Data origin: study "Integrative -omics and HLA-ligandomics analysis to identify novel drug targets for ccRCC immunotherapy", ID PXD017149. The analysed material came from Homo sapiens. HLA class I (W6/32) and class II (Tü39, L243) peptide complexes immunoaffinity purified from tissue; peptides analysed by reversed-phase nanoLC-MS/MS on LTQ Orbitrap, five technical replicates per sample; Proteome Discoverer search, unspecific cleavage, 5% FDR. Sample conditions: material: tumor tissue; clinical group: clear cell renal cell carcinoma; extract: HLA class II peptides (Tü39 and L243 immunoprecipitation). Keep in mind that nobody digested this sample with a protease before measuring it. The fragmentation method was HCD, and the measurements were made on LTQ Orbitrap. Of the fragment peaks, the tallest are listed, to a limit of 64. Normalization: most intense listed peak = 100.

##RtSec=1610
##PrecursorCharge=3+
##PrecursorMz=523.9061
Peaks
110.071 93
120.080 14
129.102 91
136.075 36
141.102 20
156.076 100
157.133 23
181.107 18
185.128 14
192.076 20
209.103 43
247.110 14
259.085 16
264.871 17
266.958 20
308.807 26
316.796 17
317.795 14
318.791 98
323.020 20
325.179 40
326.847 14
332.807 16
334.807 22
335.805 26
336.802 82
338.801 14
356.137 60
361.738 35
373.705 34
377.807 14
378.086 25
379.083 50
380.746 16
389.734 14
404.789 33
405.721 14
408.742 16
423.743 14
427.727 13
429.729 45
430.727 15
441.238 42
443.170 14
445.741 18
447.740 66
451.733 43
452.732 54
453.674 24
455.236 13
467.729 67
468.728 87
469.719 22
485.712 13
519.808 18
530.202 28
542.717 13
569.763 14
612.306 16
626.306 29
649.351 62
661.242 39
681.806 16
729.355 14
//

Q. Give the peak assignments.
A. y1 (156.08), y2 (259.09), y3 (356.14), y4 (443.17), y5 (530.20), y6 (661.24), b2 (209.10), b6 (649.35), b6++ (325.18), b7++ (373.71), b8++ (455.24), a2 (181.11), Imm-H (110.07), Imm-Y (136.08)

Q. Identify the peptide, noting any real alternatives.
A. AHGRINPYMSSPCH, probability 99%

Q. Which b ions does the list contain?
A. b2, b6, b7 and b8.

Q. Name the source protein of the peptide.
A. Large ribosomal subunit protein uL22 (RPL17, P18621), residues 132 to 145.

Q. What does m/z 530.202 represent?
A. Ion y5 is the peak at m/z 530.202: the last 5 residues (SSPCH), charge 1+.